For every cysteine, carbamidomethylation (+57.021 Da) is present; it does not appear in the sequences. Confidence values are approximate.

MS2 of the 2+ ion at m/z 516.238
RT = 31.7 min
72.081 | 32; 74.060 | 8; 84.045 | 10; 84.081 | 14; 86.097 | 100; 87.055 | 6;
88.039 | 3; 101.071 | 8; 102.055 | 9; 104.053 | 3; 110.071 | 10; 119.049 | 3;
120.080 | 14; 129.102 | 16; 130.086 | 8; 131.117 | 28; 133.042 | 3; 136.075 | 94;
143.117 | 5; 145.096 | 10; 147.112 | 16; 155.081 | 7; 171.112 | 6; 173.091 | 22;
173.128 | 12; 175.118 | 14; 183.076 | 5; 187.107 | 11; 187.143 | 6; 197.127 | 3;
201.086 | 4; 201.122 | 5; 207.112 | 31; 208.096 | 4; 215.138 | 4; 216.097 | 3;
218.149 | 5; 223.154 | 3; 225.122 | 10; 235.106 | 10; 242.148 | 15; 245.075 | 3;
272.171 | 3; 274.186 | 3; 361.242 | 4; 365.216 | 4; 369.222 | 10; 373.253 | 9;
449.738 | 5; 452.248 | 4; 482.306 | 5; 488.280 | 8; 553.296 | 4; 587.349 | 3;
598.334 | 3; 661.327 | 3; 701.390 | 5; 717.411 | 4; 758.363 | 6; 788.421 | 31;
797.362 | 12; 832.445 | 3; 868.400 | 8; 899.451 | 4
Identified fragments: 147.112 is y1 | 218.149 is y2 | 365.216 is y3 | 452.248 is y4 | 553.296 is y5 | 797.362 is y7 | 868.400 is y8 | 235.106 is b2 | 129.102 is y1-H2O | 130.086 is y1-NH3 | 201.122 is y2-NH3 | 207.112 is a2 | 74.060 is imm T | 84.045 is imm E-H2O | 84.081 is imm K-NH3 | 88.039 is imm D | 102.055 is imm E | 120.080 is imm F | 136.075 is imm Y
Interpretation: YADETSFAK, probability 99%
Matched intensity: 38%
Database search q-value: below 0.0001
Measured neutral mass: 1030.461 Da

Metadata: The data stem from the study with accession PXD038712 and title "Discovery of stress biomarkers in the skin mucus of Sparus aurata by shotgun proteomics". Sample: Sparus aurata. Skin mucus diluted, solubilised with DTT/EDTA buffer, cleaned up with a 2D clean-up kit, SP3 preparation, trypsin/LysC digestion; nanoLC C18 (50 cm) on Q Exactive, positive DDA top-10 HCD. Experimental condition: material: skin mucus; treatment: hypoxia. Proteins were proteolysed with trypsin. Run on Q Exactive.